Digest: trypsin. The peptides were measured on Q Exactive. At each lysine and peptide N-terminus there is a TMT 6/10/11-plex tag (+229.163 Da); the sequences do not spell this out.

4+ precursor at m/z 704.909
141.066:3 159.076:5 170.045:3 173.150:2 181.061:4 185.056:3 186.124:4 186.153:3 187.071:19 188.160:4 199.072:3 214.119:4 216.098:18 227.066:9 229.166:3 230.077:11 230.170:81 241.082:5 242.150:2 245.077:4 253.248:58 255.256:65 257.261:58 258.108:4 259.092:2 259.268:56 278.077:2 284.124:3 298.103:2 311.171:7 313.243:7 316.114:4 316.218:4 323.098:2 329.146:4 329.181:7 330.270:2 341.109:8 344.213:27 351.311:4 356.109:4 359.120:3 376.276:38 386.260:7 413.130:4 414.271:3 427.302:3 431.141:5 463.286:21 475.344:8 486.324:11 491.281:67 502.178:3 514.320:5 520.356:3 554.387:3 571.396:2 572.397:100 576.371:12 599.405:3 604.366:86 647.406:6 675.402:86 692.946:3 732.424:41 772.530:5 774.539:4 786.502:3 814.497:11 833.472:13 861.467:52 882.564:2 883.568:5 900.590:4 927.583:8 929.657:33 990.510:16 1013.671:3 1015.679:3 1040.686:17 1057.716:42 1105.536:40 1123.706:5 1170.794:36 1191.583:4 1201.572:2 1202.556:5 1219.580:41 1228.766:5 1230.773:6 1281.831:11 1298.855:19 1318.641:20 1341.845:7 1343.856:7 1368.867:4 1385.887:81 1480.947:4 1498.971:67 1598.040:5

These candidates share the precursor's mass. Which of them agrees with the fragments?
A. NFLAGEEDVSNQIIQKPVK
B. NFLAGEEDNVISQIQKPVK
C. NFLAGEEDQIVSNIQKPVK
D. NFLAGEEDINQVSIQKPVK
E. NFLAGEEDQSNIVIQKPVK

Answer: B

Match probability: 99%
Matched peaks: 159.08 GE-28 internal, 186.12 NV-28 internal, 187.07 GE internal, 214.12 NV internal, 216.10 SQ internal, 227.07 ED-18 internal, 230.08 DN internal, 230.17 cleaved tag, 241.08 EE-18 internal, 242.15 QI internal, 245.08 ED internal, 258.11 AGE internal, 259.09 EE internal, 298.10 GEE-18 internal, 311.17 ISQ-18 internal, 316.11 GEE internal, 316.22 a1, 329.15 DNV internal, 329.18 ISQ internal, 341.11 EDN-18 internal, 344.21 b1, 359.12 EDN internal, 376.28 y1, 431.14 GEED internal, 463.29 a2, 475.34 y2, 486.32 QK internal, 491.28 b2, 554.39 y3-18, 572.40 y3, 576.37 a3, 599.41 IQK internal, 604.37 b3, 647.41 a4, 675.40 b4, 732.42 b5, 833.47 a6, 861.47 b6, 929.66 y4, 990.51 b7, 1040.69 y5-17, 1057.72 y5, 1105.54 b8, 1170.79 y6, 1191.58 a9, 1201.57 b9-18, 1202.56 b9-17, 1219.58 b9, 1281.83 y7-17, 1298.86 y7, 1318.64 b10, 1368.87 y8-17, 1385.89 y8, 1498.97 y9, 1598.04 y10